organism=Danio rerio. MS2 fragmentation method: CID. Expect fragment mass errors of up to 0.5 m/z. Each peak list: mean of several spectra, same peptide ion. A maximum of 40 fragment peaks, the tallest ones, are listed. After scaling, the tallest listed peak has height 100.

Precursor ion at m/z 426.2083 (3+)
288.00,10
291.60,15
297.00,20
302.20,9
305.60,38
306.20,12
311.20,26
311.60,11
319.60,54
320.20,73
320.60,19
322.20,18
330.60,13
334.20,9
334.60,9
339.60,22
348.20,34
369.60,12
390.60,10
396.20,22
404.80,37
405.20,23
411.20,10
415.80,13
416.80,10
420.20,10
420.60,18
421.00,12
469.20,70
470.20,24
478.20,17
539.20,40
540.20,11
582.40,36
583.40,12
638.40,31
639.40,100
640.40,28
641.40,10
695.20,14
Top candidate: DHATNVGIM(ox)FR [very high, 99%]
Marked peaks: 639.40 = y5 | 469.20 = y3 | 319.60 = b6^2+ | 539.20 = b5 | 404.80 = b8^2+ | 582.40 = y4 | 348.20 = b7^2+ | 638.40 = b6 | 640.40 = y5 isotope | 470.20 = y3 isotope | 322.20 = y2 | 478.20 = b9^2+ | 695.20 = b7 | 306.20 = b3-H2O | 583.40 = y4 isotope | 540.20 = b5 isotope